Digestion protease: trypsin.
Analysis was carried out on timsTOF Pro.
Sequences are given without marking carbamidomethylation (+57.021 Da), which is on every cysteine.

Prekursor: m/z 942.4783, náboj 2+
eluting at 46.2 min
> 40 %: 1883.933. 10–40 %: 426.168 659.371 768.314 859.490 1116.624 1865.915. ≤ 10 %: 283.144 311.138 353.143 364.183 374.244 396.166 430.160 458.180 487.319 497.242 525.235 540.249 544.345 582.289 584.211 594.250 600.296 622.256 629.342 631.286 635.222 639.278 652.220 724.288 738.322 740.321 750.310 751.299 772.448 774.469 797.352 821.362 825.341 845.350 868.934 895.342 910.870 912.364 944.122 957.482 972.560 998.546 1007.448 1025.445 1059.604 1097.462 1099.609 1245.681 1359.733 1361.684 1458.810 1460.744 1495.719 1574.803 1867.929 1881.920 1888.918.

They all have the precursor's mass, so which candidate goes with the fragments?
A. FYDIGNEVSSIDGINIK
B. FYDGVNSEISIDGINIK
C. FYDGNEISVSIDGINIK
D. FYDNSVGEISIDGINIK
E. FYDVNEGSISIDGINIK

E

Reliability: confident
Assignments:
374.24: y3
487.32: y4
544.35: y5
659.37: y6
772.45: y7
859.49: y8
972.56: y9
1059.60: y10
1116.62: y11
1245.68: y12
1359.73: y13
868.93: y16^2
311.14: b2
426.17: b3
525.24: b4
639.28: b5
768.31: b6
825.34: b7
912.36: b8
1025.45: b9
1099.61: y11-17
622.26: b5-17
750.31: b6-18
751.30: b6-17
895.34: b8-17
1007.45: b9-18
283.14: a2
497.24: a4
740.32: a6
1883.93: prec